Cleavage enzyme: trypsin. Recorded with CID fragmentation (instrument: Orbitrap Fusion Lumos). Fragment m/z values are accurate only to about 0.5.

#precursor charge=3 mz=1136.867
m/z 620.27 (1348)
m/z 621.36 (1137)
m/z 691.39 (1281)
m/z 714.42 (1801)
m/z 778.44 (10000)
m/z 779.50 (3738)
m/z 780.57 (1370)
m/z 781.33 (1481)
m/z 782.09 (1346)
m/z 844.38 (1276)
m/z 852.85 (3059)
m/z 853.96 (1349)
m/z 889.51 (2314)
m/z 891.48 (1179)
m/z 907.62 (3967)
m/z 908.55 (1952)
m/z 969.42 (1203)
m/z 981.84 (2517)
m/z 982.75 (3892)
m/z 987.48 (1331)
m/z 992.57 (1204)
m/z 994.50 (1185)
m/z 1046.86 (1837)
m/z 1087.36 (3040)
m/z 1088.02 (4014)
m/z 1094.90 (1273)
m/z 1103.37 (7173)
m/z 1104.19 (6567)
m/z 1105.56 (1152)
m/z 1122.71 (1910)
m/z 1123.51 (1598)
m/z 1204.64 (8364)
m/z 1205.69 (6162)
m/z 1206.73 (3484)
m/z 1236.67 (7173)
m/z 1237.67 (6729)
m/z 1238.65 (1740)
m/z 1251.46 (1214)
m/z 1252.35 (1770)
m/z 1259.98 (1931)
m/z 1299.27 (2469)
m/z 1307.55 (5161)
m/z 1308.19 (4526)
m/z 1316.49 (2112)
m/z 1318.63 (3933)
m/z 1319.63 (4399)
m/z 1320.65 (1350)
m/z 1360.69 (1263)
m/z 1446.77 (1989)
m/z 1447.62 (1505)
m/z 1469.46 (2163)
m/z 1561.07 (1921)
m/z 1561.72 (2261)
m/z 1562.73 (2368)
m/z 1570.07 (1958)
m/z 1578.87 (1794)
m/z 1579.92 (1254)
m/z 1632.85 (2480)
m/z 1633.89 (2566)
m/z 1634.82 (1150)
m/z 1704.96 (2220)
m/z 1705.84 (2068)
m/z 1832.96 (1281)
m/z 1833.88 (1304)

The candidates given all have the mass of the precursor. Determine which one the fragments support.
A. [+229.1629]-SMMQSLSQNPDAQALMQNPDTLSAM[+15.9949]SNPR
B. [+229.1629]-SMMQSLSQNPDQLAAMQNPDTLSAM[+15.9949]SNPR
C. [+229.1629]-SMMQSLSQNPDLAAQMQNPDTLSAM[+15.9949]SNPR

Choice C, [+229.1629]-SMMQSLSQNPDLAAQMQNPDTLSAM[+15.9949]SNPR.

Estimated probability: 99%
Peak identities: y5 = 620.27, y6 +A = 691.39, y7 +S = 778.44, y8 +L = 891.48, y9 +T = 992.57, y11 +PD = 1204.64, y12 +N = 1318.63, y13 +Q = 1446.77, y20²⁺ = 1087.36, y24²⁺ = 1308.19, b7 = 994.50, b8 +Q = 1122.71, b9 +N = 1236.67, b12 +PDL = 1561.72, b13 +A = 1632.85, b14²⁺ +A = 852.85, b18²⁺ = 1103.37, b21²⁺ +PDT = 1259.98, b22²⁺ +L = 1316.49, y24-H2O²⁺ = 1299.27, b8-NH3 = 1105.56, b6 or b15-H2O²⁺ = 907.62, y7 isotope = 779.50, b8 isotope = 1123.51, y11 isotope = 1205.69, b9 isotope = 1237.67, y13 isotope = 1447.62, b12 isotope = 1562.73, b13 isotope = 1633.89